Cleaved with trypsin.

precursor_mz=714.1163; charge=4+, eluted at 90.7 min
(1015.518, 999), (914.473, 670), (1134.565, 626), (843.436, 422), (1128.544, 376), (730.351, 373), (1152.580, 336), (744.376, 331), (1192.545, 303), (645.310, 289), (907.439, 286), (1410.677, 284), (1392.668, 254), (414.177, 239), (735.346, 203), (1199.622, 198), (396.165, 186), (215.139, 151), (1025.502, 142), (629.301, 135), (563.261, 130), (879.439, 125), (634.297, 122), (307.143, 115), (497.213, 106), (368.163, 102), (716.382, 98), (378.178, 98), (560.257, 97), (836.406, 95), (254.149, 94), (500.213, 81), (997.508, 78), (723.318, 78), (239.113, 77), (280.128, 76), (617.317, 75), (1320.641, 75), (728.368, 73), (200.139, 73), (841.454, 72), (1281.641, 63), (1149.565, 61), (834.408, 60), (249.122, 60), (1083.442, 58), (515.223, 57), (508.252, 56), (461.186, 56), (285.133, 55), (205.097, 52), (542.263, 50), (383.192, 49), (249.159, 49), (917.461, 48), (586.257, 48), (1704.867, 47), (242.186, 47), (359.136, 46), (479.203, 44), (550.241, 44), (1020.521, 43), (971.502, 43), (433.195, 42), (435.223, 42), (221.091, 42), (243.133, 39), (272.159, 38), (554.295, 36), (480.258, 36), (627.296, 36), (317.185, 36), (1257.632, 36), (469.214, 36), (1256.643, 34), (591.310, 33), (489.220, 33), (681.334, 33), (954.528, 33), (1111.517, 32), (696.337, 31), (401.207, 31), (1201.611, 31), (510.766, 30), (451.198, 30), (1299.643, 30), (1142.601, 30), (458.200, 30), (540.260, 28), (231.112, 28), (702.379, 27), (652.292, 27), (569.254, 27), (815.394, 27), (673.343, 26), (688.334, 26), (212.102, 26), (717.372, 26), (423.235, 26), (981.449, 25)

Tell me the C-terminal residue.
Lysine, K.

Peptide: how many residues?
Its length is 26 residues.

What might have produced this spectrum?
#1 ALADHHVYLEGTLLKPNM(+15.99)VTAGQAC(+57.02)K - 99%

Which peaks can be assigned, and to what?
254.149 = internal GTL-H2O | 272.159 = internal GTL | 307.143 = y2 | 359.136 = internal PNM(+15.99) | 378.178 = y3 | 461.186 = internal ADHH | 480.258 = a5 | 489.220 = internal DHHV | 508.252 = b5 | 510.766 = b9²⁺ | 563.261 = y5 | 617.317 = a6 | 627.296 = b6-H2O | 634.297 = y6 | 645.310 = b6 | 716.382 = a7 | 717.372 = y13²⁺ | 735.346 = y7 | 744.376 = b7 | 834.408 = y8 | 907.439 = b8 | 917.461 = y17²⁺ | 981.449 = y9 | 1020.521 = b9 | 1128.544 = y11-CH4SO | 1149.565 = b10 | 1192.545 = y11 | 1256.643 = y12-CH4SO | 1299.643 = y23²⁺ | 1320.641 = y12 | 1704.867 = y16

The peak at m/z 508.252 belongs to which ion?
That peak, m/z 508.252, is b5: the first 5 residues (ALADH), charge 1+.